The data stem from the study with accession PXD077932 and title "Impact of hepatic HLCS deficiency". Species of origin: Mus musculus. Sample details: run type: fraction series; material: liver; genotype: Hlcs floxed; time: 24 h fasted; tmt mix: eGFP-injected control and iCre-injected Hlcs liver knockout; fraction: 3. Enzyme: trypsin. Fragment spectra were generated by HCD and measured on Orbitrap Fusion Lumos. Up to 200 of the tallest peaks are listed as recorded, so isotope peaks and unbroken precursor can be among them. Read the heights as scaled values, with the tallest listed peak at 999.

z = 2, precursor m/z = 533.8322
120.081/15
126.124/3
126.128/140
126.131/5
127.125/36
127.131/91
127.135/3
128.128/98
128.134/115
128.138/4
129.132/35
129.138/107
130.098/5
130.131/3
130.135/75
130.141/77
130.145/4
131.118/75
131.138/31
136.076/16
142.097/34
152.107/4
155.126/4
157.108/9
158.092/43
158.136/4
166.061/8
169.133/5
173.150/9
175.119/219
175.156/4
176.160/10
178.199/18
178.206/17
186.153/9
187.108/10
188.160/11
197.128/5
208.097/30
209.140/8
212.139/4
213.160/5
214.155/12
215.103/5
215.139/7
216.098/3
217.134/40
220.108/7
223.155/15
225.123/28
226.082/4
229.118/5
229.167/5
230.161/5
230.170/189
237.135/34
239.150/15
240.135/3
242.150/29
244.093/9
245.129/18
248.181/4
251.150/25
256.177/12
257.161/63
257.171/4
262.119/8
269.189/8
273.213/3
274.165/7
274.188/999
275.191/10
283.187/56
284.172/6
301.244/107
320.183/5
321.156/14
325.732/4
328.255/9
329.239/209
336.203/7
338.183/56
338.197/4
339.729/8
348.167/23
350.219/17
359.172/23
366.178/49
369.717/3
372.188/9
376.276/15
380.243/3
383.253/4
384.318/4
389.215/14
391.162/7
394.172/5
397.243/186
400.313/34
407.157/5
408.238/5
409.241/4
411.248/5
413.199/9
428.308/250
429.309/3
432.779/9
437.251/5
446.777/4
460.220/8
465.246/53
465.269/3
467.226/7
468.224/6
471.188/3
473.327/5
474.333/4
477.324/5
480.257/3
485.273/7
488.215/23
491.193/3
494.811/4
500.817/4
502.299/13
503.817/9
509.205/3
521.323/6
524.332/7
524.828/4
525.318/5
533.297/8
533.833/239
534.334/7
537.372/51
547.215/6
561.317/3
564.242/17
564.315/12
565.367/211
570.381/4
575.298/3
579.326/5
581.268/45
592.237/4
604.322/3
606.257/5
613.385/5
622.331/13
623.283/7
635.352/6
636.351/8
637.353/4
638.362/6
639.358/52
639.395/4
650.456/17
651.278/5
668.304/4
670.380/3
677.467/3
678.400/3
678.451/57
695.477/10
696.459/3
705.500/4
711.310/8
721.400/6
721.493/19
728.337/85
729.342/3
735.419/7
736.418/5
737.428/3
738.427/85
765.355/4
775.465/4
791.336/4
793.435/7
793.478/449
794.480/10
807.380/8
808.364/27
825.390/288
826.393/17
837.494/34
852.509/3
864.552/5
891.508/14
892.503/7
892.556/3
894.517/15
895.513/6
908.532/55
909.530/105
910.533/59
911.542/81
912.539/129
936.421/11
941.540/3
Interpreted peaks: 126.12 (reporter), 126.13 (reporter), 126.13 (reporter), 127.13 (reporter), 127.13 (reporter), 127.14 (reporter), 128.13 (reporter), 128.13 (reporter), 128.14 (reporter), 129.13 (reporter), 129.14 (reporter), 130.13 (reporter), 130.14 (reporter), 130.14 (reporter), 130.15 (reporter), 131.14 (reporter), 157.11 (y1-H2O), 158.09 (y1-NH3), 175.12 (y1), 187.11 (int. DV-CO), 209.14 (int. VH-CO), 215.10 (int. DV), 223.16 (int. HL-CO), 229.12 (int. LD), 230.17 (whole tag), 237.14 (int. VH), 251.15 (int. HL), 256.18 (y2-H2O), 257.16 (y2-NH3), 274.19 (y2), 275.19 (y2 iso1), 301.24 (a1), 320.18 (y5++), 329.24 (b1), 339.73 (b4++), 350.22 (int. VHL), 366.18 (int. HLD), 369.72 (y6++), 372.19 (y3-NH3), 389.22 (y3), 397.24 (b5++), 400.31 (a2), 428.31 (b2), 429.31 (b2 iso1), 446.78 (b6++), 465.25 (int. VHLD), 485.27 (y4-NH3), 502.30 (y4), 525.32 (p-NH3++), 533.83 (p++), 534.33 (p++ iso1), 537.37 (a3), 565.37 (b3), 622.33 (y5-NH3), 639.36 (y5), 650.46 (a4), 678.45 (b4), 721.40 (y6-NH3), 738.43 (y6), 775.47 (b5-H2O), 793.48 (b5), 794.48 (b5 iso1)
Proposed peptide: [TMT6plex]-VVHLDVR
Confidence in the match: firm, 99%
Lower-ranked matches: nothing close
Mods: a TMT 6/10/11-plex tag on the N-terminus; Calculated mass: 1065.6498 Da; Precursor error: +0.1 ppm; Intensity explained: 69%; Organism: Mus musculus; Observed mass: 1065.650 Da